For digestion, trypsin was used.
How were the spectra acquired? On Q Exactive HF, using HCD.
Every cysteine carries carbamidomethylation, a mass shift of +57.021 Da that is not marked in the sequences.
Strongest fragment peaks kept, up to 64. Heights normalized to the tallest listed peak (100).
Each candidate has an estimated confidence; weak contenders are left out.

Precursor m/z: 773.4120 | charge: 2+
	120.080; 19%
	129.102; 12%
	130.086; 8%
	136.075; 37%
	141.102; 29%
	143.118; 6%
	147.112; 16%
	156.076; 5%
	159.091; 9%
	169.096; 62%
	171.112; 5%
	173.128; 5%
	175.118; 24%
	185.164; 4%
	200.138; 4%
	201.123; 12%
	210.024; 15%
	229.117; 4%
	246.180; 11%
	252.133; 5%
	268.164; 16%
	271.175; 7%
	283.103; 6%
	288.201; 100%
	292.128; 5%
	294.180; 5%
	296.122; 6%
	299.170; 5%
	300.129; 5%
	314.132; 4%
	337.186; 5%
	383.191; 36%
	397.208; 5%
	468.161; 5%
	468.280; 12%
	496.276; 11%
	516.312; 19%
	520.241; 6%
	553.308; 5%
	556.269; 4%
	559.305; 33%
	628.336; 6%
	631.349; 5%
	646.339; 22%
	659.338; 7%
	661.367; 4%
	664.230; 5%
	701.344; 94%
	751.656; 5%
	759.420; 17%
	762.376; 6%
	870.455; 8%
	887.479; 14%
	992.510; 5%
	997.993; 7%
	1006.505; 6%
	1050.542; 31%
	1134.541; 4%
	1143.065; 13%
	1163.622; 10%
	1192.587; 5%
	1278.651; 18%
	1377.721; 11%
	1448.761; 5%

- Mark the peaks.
  147.112 is y1; 246.180 is y2; 559.305 is y5; 646.339 is y6; 759.420 is y7; 887.479 is y8; 1050.542 is y9; 1163.622 is y10; 1278.651 is y11; 1377.721 is y12; 1448.761 is y13; 169.096 is b2; 268.164 is b3; 383.191 is b4; 496.276 is b5; 659.338 is b6; 129.102 is y1-H2O; 130.086 is y1-NH3; 870.455 is y8-NH3; 141.102 is a2; 468.280 is a5; 143.118 is internal AV-CO; 171.112 is internal AV; 173.128 is internal LS-CO; 201.123 is internal LS; 229.117 is internal DL; 292.128 is internal YQ; 296.122 is internal PSE-H2O; 314.132 is internal PSE; 520.241 is internal DLYQ; 136.075 is immonium Y

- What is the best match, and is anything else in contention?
  PAVDLYQLSPSEVK [high, 99%]

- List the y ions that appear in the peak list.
  y1, y2, y5, y6, y7, y8, y9, y10, y11, y12 and y13.

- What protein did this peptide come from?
  Phosphorylase b kinase regulatory subunit beta (Phkb, Q7TSH2), residues 887 to 900.

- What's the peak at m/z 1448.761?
  The peak at m/z 1448.761 belongs to y13, i.e. the last 13 residues (AVDLYQLSPSEVK), charge 1+.

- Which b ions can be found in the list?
  b2, b3, b4, b5 and b6.